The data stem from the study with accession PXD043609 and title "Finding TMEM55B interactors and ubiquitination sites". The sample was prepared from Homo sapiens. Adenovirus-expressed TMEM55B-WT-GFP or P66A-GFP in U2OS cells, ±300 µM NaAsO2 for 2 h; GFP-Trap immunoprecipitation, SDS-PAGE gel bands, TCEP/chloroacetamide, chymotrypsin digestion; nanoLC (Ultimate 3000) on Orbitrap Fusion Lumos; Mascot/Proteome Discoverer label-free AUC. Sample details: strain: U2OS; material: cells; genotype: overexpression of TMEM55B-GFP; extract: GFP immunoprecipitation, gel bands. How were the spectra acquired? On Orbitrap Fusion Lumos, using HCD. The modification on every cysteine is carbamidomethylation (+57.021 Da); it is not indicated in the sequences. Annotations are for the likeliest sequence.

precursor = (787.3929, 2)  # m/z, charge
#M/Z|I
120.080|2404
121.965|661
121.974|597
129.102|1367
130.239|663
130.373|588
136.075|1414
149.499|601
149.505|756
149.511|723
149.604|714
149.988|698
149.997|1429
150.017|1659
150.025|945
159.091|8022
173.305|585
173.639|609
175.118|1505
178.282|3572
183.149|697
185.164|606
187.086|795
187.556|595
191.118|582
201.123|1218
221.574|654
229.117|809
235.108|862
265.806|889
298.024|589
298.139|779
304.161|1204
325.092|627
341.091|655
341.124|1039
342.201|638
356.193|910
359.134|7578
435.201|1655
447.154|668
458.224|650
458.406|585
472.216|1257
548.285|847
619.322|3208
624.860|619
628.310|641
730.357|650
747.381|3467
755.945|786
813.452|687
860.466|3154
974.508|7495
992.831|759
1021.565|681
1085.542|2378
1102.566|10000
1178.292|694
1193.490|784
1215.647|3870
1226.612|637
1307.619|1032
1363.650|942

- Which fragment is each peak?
  159.091 is imm W | 175.118 is y1 | 304.161 is y2 | 341.124 is b3-H2O | 356.193 is internal IQN | 359.134 is b3 | 435.201 is y3 | 472.216 is b4 | 548.285 is y4 | 619.322 is y5 | 730.357 is y6-NH3 | 747.381 is y6 | 860.466 is y7 | 974.508 is y8 | 1085.542 is y9-NH3 | 1102.566 is y9 | 1215.647 is y10

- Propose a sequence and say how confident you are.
  DGWIQNLQALMER (prob. 0.99)

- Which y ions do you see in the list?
  y1, y2, y3, y4, y5, y6, y7, y8, y9 and y10.

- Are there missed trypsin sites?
  It has none.